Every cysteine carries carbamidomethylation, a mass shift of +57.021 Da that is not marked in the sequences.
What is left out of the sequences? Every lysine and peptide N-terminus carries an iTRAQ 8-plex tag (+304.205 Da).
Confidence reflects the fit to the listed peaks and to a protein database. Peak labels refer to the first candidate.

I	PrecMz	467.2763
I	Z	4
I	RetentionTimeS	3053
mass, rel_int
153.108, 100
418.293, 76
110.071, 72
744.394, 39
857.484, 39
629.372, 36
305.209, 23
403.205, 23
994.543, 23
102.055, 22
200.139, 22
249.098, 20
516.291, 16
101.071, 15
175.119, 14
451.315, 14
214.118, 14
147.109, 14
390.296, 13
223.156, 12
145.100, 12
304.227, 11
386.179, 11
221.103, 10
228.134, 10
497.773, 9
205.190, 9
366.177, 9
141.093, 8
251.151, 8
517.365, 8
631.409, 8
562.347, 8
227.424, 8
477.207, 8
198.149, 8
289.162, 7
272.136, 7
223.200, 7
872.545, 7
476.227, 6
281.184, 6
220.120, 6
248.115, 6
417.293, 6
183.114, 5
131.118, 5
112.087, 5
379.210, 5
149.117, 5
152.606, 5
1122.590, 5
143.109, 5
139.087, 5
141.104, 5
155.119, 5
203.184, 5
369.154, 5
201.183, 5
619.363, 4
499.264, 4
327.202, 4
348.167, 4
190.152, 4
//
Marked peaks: 418.29 b1+ | 110.07 immonium H | 744.39 y6+ | 857.48 y7+ | 629.37 y5+ | 403.21 y3+ | 994.54 y8+ | 200.14 int(NL-CO) | 516.29 y4+ | 101.07 immonium Q | 175.12 y1+ | 214.12 int(VN) | 390.30 a1+ | 223.16 int(HL-CO) | 386.18 y3-NH3+ | 228.13 int(NL) | 497.77 y8++ | 366.18 int(HLD) | 251.15 int(HL) | 517.37 b2+ | 631.41 b3+ | 289.16 y2+ | 272.14 y2-NH3+ | 872.55 b5+ | 112.09 immonium R-NH3 | 379.21 int(LQH) | 1122.59 y9+ | 619.36 b8++ | 499.26 y4-NH3+ | 327.20 int(VNL)
Matches:
- LVNLQHLDLLNNR, 99%
Monoisotopic mass: 1865.0790 Da | Precursor mass error: -1.5 ppm | Matched intensity: 59% | Cleavages seen: 12 of 12 | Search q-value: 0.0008 | From protein: Leucine-rich repeat-containing protein 59 (LRRC59, A0A452DVV9) | Taxon: Capra hircus | Measured neutral mass: 1865.076 Da

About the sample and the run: Sample source (organism): Capra hircus. The proteins were cleaved with trypsin. Spectra from Q Exactive HF.